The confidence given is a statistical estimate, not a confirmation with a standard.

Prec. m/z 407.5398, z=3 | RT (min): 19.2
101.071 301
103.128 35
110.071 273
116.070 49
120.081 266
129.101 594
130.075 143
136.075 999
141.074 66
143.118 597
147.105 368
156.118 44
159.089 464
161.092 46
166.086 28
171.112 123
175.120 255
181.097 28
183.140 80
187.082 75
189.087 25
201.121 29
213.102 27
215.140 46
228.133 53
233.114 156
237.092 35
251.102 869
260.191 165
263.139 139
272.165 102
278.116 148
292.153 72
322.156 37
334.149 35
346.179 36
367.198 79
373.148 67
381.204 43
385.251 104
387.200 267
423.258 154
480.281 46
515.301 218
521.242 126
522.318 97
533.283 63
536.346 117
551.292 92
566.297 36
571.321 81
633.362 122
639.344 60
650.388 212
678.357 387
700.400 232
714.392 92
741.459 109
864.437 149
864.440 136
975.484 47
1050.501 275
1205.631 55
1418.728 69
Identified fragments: 175.120: y1, 387.200: y3, 515.301: y4, 678.357: y5, 864.437: y6, 1050.501: y8, 171.112: b2, 228.133: b3, 975.484: y7-18, 143.118: a2, 373.148: int GEW, 136.075: imm Y, 159.089: imm W
Hits:
- GLGEWYKPDR (0.99)
Chemical formula: C56H81N15O16; Mass error: -0.8 ppm; Matched intensity: 38%; Cleavages seen: 7 of 9; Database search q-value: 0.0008; Order not fixed by the main ion series: G1-L2, P8-D9

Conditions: Digestion: trypsin.